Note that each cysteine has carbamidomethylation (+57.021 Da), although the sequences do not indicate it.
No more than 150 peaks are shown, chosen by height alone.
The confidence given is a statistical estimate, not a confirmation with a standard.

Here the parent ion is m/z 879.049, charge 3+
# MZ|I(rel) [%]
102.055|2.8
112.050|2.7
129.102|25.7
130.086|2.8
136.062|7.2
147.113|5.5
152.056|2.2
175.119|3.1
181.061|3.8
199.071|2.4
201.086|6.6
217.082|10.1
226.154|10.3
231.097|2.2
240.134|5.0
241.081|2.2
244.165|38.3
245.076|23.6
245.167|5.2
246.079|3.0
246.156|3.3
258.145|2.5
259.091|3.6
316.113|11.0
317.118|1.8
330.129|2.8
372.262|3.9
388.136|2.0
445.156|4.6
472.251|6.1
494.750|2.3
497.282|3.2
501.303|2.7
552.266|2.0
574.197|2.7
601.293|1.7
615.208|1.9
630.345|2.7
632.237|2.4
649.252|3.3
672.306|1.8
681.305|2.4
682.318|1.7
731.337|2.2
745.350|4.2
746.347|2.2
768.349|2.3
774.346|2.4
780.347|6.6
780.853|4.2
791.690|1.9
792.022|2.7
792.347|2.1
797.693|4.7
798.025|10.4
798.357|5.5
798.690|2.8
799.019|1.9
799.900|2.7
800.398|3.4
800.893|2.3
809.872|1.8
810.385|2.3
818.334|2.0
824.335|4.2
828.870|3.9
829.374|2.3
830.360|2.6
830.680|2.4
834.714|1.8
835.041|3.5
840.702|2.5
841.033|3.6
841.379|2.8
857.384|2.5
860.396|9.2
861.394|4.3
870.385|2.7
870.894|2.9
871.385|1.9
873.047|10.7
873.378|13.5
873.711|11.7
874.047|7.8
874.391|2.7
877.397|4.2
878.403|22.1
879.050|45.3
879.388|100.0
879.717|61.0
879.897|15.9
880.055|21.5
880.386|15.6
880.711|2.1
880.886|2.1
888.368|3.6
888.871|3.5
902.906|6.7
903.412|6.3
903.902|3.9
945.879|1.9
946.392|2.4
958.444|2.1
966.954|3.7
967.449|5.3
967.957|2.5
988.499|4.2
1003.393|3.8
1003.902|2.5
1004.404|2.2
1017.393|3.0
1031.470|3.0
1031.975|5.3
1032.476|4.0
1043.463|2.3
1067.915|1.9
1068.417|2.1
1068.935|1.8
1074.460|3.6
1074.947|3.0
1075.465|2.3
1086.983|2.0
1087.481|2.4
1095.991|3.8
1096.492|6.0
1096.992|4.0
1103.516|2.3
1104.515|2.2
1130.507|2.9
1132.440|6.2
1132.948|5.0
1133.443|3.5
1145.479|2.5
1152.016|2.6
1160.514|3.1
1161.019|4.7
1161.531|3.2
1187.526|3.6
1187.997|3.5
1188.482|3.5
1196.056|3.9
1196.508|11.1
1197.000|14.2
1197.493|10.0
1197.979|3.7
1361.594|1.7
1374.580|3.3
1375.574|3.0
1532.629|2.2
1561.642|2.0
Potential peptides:
1) DEAEEEKGEKEEEDKDDEEKPK	99%
Modifications: none
Calculated monoisotopic mass: 2634.1304 Da
Share of listed intensity explained: 75%
Bonds covered: 20 of 21
Precursor neutral mass: 2634.125 Da
Assigned peaks:
| m/z | ion |
|---|---|
| 879.388 | parent^3+ isotope |
| 879.717 | parent^3+ 2nd isotope |
| 879.050 | parent^3+ |
| 244.165 | y2 |
| 129.102 | y1-H2O |
| 245.076 | b2 |
| 880.055 | parent^3+ 3rd isotope |
| 1197.000 | b20^2+ isotope |
| 873.378 | parent-H2O^3+ isotope |
| 873.711 | parent-H2O^3+ 2nd isotope |
| 1196.508 | b20^2+ |
| 316.113 | b3 |
| 873.047 | parent-H2O^3+ |
| 798.025 | y20^3+ isotope |
| 226.154 | y2-H2O |
| 217.082 | a2 |
| 1197.493 | b20^2+ 2nd isotope |
| 860.396 | y7 |
| 874.047 | parent-H2O^3+ 3rd isotope |
| 902.906 | y15^2+ |
| 201.086 | int EA |
| 903.412 | y15^2+ isotope |
| 1132.440 | b19^2+ |
| 1096.492 | y18^2+ isotope |
| 147.113 | y1 |
| 798.357 | y20^3+ 2nd isotope |
| 1031.975 | y17^2+ isotope |
| 967.449 | y16^2+ isotope |
| 245.167 | y2 isotope |
| 240.134 | int EK-H2O |
| 1132.948 | b19^2+ isotope |
| 1161.019 | y19^2+ isotope |
| 797.693 | y20^3+ |
| 445.156 | b4 |
| 861.394 | y7 isotope |
| 988.499 | y8 |
| 824.335 | b14^2+ |
| 1032.476 | y17^2+ 2nd isotope |
| 1096.992 | y18^2+ 2nd isotope |
| 372.262 | y3 |
| 1095.991 | y18^2+ |
| 1003.393 | b17^2+ |
| 966.954 | y16^2+ |
| 259.091 | int EE |
| 841.033 | y21^3+ isotope |
| 1187.526 | y20-NH3^2+ |
| 888.368 | b8 |
| 1187.997 | b20-NH3^2+ |
| 1133.443 | b19^2+ 2nd isotope |
| 1161.531 | y19^2+ 2nd isotope |
| 1160.514 | y19^2+ |
| 1031.470 | y17^2+ |
| 246.079 | b2 isotope |
| 1017.393 | b9 |
| 798.690 | y20^3+ 3rd isotope |
| 130.086 | y1-NH3 |
| 102.055 | immonium E |
| 330.129 | int EAE |
| 630.345 | y5 |
| 574.197 | b5 |
| 501.303 | y4 |
| 1152.016 | y19-NH3^2+ |
| 258.145 | int EK |
| 1003.902 | b17^2+ isotope |
| 1145.479 | b10 |
| 967.957 | y16^2+ 2nd isotope |
| 840.702 | y21^3+ |
| 681.305 | y11^2+ |
| 1087.481 | y18-H2O^2+ isotope |
| 494.750 | y8^2+ |
| 1103.516 | y9 |
| 231.097 | int EE-CO |
| 241.081 | int EE-H2O |
| 1104.515 | y9 isotope |
| 1004.404 | b17^2+ 2nd isotope |
| 1532.629 | b13 |
| 1068.417 | b18^2+ isotope |
| 958.444 | y16-NH3^2+ |
| 552.266 | y9^2+ |
| 1086.983 | y18-H2O^2+ |
| 388.136 | int EEE |
| 945.879 | b16^2+ |
| 1067.915 | b18^2+ |
| 809.872 | y13^2+ |
| 672.306 | y11-H2O^2+ |
| 317.118 | b3 isotope |
| 1361.594 | y11 |

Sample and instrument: Sample species: Homo sapiens. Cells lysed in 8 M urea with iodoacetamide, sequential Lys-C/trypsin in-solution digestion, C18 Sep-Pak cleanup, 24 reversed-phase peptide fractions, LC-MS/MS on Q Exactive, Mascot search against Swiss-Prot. Recorded for this sample: run type: fraction series; strain: HCCLM3; material: cells; health: hepatocellular carcinoma; method: Q Exactive, data-dependent LC-MS/MS. Fragmentation mode: HCD.